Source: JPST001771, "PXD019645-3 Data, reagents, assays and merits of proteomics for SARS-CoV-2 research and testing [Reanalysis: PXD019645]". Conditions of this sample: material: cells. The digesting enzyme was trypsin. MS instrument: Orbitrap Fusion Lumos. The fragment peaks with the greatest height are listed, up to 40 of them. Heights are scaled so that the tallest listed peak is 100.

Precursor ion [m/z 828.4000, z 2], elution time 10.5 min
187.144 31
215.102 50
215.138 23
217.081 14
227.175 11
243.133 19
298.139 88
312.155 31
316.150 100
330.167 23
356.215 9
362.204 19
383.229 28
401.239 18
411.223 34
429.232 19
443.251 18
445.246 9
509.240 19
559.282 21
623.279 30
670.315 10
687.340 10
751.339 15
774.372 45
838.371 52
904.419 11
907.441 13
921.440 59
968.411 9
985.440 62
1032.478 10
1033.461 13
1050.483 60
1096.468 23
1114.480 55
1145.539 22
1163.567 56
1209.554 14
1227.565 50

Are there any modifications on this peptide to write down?
Yes, specifically oxidation on M11.

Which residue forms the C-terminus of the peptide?
Lysine (K).

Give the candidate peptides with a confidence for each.
- VDTILEFSQNM[Oxidation]NTK, 99%

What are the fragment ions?
316.150: b3; 298.139: b3-18; 985.440: y8; 1050.483: y9-64; 921.440: y8-64; 1163.567: y10-64; 1114.480: y9; 838.371: y7; 215.102: b2; 1227.565: y10; 774.372: y7-64; 411.223: b4-18; 312.155: internal-DTI-18; 187.144: internal-TI-28; 623.279: y5; 215.138: internal-TI; 330.167: internal-DTI; 1096.468: y9-18; 559.282: y5-64; 362.204: y3; 509.240: y4; 429.232: b4; 243.133: internal-LE; 443.251: internal-DTIL; 401.239: a4; 751.339: y6; 217.081: internal-DT; 1209.554: y10-18; 227.175: internal-IL; 687.340: y6-64; 356.215: internal-ILE; 968.411: y8-17

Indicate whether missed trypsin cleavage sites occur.
Zero missed sites.